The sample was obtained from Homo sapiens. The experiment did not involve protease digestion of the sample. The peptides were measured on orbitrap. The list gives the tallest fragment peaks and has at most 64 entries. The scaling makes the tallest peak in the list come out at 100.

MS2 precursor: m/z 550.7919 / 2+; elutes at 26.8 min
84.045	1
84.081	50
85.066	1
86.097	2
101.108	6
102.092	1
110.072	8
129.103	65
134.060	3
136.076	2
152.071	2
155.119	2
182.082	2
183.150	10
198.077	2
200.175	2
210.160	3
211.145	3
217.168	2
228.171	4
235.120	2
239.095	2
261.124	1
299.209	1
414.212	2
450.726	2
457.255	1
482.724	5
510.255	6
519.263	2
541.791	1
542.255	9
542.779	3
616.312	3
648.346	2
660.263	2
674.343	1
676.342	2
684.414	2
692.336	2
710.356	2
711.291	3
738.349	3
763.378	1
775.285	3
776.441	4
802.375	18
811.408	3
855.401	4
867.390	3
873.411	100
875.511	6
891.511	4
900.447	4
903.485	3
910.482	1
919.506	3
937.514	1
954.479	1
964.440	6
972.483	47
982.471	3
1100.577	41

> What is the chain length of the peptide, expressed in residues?
It has 10 residues.

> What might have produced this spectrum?
KIGGEPHISY, fairly confident; else KVYARSVYD, doubtful

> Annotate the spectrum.
y1 at 182.082, y4 at 519.263, y5 at 616.312, y7 at 802.375, y9 at 972.483, b3 at 299.209, b9 at 919.506, y9-H2O at 954.479, a1 at 101.108, a9 at 891.511, p-H2O 2+ at 541.791, p at 1100.577, Imm-E-H2O at 84.045, Imm-K-NH3 at 84.081, Imm-L/I at 86.097, Imm-H at 110.072, Imm-Y at 136.076

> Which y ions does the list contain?
y1, y4, y5, y7 and y9.

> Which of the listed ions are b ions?
b3 and b9.